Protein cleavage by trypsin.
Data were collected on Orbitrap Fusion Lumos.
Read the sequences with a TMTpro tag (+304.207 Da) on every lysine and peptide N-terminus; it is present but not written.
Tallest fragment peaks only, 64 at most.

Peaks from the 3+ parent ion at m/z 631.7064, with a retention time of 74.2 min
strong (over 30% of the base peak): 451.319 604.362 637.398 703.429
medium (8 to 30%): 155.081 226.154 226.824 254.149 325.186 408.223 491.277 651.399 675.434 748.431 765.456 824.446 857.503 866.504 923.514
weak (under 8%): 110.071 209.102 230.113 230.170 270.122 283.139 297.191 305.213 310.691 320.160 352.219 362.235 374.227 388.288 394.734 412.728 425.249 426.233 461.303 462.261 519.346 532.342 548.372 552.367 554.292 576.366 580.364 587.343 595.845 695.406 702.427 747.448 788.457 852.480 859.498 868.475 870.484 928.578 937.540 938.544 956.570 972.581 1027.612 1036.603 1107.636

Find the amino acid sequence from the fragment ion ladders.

Precursor m/z 631.7064, charge 3+, neutral mass 1892.097 Da.

y-ion series, C-terminus onward, starting at 19.018 (water plus a proton):
y1 451.319: +432.301 = K(+304.21)
y2 637.398: +186.079 = W
y3 765.456: +128.058 = Q
y4 866.504: +101.048 = T
y5 937.540: +71.036 = A
y6 1036.603: +99.063 = V
Delta (MH+ - last y): 856.50 = unidentified residues

b ions in order from the N-terminus, measured from a proton (1.007):
b1 362.235: +361.228 = G with the terminal +304.21
b2 491.277: +129.042 = E
b3 604.362: +113.085 = L/I
b4 703.429: +99.067 = V
b6 857.503: +154.074 = a mass that would fit G + P
b7 956.570: +99.067 = V
b8 1027.612: +71.042 = A

Partial sequence: GELV[gap 154.074]VATQWK. Leu and Ile weigh the same, so both are written L.

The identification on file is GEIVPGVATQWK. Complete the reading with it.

154.074: PG, 154.074 by calculation
The peptide's calculated mass is 1892.102 Da.

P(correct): 0.99
Explained peaks:
| m/z | ion |
|---|---|
| 451.319 | y1 |
| 637.398 | y2 |
| 765.456 | y3 |
| 866.504 | y4 |
| 937.540 | y5 |
| 1036.603 | y6 |
| 595.845 | y8^2 |
| 362.235 | b1 |
| 491.277 | b2 |
| 604.362 | b3 |
| 703.429 | b4 |
| 857.503 | b6 |
| 956.570 | b7 |
| 1027.612 | b8 |
| 310.691 | y2-NH3^2 |
| 747.448 | y3-H2O |
| 748.431 | y3-NH3 |
| 576.366 | a3 |
| 675.434 | a4 |
| 928.578 | a7 |
| 155.081 | PG internal |
| 230.113 | TQ internal |
| 254.149 | VPG internal |
| 325.186 | PGVA internal |
| 426.233 | PGVAT internal |
| 554.292 | PGVATQ internal |
| 305.213 | tag ion |
| 938.544 | y5 13C |